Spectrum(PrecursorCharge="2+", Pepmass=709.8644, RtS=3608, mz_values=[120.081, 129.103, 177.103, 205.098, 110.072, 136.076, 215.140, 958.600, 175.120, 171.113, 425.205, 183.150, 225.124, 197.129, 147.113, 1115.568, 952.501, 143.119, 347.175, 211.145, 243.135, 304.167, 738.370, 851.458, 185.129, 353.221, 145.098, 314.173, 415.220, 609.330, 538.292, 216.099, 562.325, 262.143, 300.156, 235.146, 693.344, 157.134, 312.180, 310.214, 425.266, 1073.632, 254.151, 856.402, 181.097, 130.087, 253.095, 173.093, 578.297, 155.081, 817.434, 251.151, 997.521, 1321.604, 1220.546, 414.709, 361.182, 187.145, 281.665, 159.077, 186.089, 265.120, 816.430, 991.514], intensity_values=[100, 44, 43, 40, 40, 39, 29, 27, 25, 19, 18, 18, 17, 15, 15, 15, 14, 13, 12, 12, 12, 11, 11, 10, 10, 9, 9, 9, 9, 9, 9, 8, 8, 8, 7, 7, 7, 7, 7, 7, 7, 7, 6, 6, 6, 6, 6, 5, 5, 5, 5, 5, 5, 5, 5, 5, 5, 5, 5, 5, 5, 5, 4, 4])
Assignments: y1 +K = 147.113, y2 +D = 262.143, y3 +Y = 425.205, y4 +I = 538.292, y5 +A = 609.330, y6 +E = 738.370, y7 +L = 851.458, y8 +T = 952.501, y9 +Y = 1115.568, b2 +GF = 205.098, b3 +V = 304.167, y1-H2O = 129.103, y1-NH3 = 130.087, a2 = 177.103, internal-AI-CO = 157.134, internal-AI = 185.129, internal-TL-CO = 187.145, internal-TL-H2O = 197.129, internal-TL = 215.140, internal-LE-H2O = 225.124, internal-LE = 243.135, internal-YT = 265.120, internal-LEA = 314.173, internal-TLEA = 415.220, F immonium = 120.081, Y immonium = 136.076
ID: GFVYTLEAIYDK
Match confidence: very high
Molecular formula: C68H99N13O20
Monoisotopic mass: 1417.7129 Da
Explained intensity: 59%
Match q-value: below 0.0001

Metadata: Protease for the digest: trypsin. Fragmentation: HCD.